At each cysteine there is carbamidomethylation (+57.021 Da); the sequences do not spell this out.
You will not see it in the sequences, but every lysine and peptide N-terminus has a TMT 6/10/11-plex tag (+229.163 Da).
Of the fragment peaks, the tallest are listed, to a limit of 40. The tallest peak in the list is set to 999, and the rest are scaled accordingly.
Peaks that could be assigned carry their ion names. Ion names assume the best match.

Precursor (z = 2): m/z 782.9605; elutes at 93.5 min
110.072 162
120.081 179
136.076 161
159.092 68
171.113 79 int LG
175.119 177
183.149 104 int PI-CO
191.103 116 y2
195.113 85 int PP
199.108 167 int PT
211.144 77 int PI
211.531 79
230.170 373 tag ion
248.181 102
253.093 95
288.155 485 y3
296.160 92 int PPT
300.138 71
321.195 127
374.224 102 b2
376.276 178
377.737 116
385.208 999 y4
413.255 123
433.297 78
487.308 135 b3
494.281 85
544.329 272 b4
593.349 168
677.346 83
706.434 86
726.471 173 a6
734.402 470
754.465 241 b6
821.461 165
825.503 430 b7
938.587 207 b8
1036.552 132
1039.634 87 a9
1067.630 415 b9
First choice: GSLGPIALELPPTA
Est. probability: 0.99
PTMs: only the fixed ones; Molecular formula: C69[13C]4H122N15[15N]O21; Calculated monoisotopic mass: 1563.9075 Da; Bond coverage: 10 of 13; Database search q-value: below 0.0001; Protein: Ribosome biogenesis GTPase A (Synpcc7942_1114, Q31P75); Location: 274-287; Taxon: Synechococcus elongatus; Order not shown by the fragments: G1-S2, P5-I6, T13-A14

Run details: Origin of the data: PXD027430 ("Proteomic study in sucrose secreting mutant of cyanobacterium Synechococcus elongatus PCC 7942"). Sample from Synechococcus elongatus PCC 7942 = FACHB-805. Recorded for this sample: strain: PCC 7942. Proteolysis: trypsin. Spectrometer: Q Exactive HF.